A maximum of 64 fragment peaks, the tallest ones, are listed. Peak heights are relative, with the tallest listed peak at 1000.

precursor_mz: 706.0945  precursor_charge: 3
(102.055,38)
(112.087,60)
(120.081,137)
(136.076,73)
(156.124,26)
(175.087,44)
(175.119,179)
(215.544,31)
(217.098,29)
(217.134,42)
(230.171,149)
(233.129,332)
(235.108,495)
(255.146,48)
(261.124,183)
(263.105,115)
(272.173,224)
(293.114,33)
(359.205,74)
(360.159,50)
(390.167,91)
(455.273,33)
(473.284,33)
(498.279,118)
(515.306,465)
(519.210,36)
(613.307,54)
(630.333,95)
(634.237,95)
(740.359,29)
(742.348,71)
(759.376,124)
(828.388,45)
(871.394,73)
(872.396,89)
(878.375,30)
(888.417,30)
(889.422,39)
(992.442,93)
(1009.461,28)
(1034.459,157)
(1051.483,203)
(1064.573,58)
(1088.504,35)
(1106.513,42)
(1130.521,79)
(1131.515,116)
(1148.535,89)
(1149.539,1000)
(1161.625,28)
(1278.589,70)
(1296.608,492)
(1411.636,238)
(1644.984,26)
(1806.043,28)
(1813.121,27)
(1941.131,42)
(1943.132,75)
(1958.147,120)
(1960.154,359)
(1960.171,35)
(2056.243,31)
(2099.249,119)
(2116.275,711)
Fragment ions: y1 +R 175.119; y9 1644.984; b9 1813.121; p 2116.275; imm(E) 102.055; imm(R-NH3) 112.087; whole tag 230.171
First choice: [TMT6plex]-LEK[TMT6plex]QQK[TMT6plex]IEQER (prob. 90%)
Calculated mass: 2115.2620 Da
Precursor mass error: -0.2 ppm
Backbone bonds with an ion: 3 of 10
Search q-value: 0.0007
Order not fixed by the main ion series: L1-E2, K3-Q9

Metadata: Sampled organism(s): Homo sapiens. Conditions of this sample: strain: iPSC line with NKX2-1 GFP and SFTPC tdTomato reporters; material: iPSC-derived alveolar epithelial type 2 cells; genotype: doxycycline-inducible KRAS G12D in AAVS1; extract: whole proteome; tmt mix: doxycycline vs vehicle. Protease used: trypsin. The instrument was Q Exactive HF-X. Charge deconvolution was applied to those fragments whose charge was readable.